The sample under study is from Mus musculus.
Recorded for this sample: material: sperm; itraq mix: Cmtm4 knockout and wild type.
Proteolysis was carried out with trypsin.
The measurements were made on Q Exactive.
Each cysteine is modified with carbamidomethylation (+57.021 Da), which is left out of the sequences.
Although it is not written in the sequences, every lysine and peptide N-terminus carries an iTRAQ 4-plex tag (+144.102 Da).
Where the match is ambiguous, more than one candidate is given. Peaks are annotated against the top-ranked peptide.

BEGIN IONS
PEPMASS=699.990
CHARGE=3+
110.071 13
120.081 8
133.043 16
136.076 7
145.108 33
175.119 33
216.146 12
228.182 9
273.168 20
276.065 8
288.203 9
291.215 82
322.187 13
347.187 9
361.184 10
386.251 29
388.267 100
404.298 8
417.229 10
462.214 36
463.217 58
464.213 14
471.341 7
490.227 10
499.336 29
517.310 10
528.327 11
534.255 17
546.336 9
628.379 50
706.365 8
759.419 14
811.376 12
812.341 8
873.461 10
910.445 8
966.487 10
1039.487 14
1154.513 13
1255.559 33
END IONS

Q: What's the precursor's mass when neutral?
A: The expression (m/z − 1.00728) × 3 evaluates to 2096.948 Da.

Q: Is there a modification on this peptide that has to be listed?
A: The answer is no.

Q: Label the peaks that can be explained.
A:
| m/z | ion |
|---|---|
| 291.215 | y1 +K |
| 388.267 | y2 +P |
| 546.336 | y4 +GT |
| 706.365 | y5 +C |
| 273.168 | b1 +Q |
| 386.251 | b2 +L |
| 499.336 | b3 +L |
| 628.379 | b4 +E |
| 759.419 | b5 +M |
| 873.461 | b6 +N |
| 528.327 | y4-H2O |
| 471.341 | a3 |
| 276.065 | int. DC |
| 133.043 | immonium C(cam) |
| 145.108 | intact tag |

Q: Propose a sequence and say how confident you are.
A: QLLEMNEDCDCGTPK
Conf.: very strong
Runners-up: none

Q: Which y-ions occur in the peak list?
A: y1, y2, y4 and y5.

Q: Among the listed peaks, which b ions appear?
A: b1, b2, b3, b4, b5 and b6.

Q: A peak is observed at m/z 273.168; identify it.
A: That peak, m/z 273.168, is b1: the first residue (Q), charge 1+.